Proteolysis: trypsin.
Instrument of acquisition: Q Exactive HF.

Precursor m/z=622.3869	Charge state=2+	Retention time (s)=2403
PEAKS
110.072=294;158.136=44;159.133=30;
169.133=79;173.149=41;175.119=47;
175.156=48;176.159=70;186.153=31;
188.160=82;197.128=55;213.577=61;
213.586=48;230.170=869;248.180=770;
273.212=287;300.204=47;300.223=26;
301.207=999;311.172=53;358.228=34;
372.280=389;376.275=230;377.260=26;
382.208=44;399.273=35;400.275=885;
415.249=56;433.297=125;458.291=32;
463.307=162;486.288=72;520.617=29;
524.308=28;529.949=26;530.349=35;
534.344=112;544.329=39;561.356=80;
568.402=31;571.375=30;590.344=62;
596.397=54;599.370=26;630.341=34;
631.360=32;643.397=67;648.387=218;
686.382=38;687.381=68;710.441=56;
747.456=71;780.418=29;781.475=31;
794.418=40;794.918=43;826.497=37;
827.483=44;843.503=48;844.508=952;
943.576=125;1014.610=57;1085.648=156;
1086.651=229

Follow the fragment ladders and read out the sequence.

The precursor at m/z 622.3869, charge 2+, has a neutral mass of 1242.759 Da.

In the y series, reading runs from the C-terminus and begins at water plus a proton (19.018):
y1 376.275: +357.257 = K(+229.16)
y2 463.307: +87.032 = S
y3 534.344: +71.037 = A
y4 648.387: +114.043 = N
y5 747.456: +99.069 = V
y6 844.508: +97.052 = P
y7 943.576: +99.068 = V
Step from the last y ion to MH+: 300.19 = A with the terminal +229.16

From the N-terminus, the b series, with one proton (1.007) as its origin:
b1 301.207: +300.200 = A with the terminal +229.16
b2 400.275: +99.068 = V
b4 596.397: +196.122 = a gap consistent with P + V
b5 710.441: +114.044 = N
b6 781.475: +71.034 = A
The last b ion falls 444.28 short of MH+ minus water, which corresponds to a gap consistent with K(+229.16) + S

[TMT6plex]-AVPVNASK[TMT6plex] matches; calculated mass 1242.770 Da.

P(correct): 0.99
Annotation: 301.207 -> b1, 844.508 -> y6, 400.275 -> b2, 230.170 -> tag ion, 372.280 -> a2, 273.212 -> a1, 376.275 -> y1, 648.387 -> y4, 463.307 -> y2, 943.576 -> y7, 534.344 -> y3, 169.133 -> internal VP-28, 747.456 -> y5, 710.441 -> b5, 197.128 -> internal VP, 596.397 -> b4, 311.172 -> internal PVN, 827.483 -> y6-17, 382.208 -> internal PVNA, 826.497 -> y6-18, 631.360 -> y4-17, 781.475 -> b6, 568.402 -> a4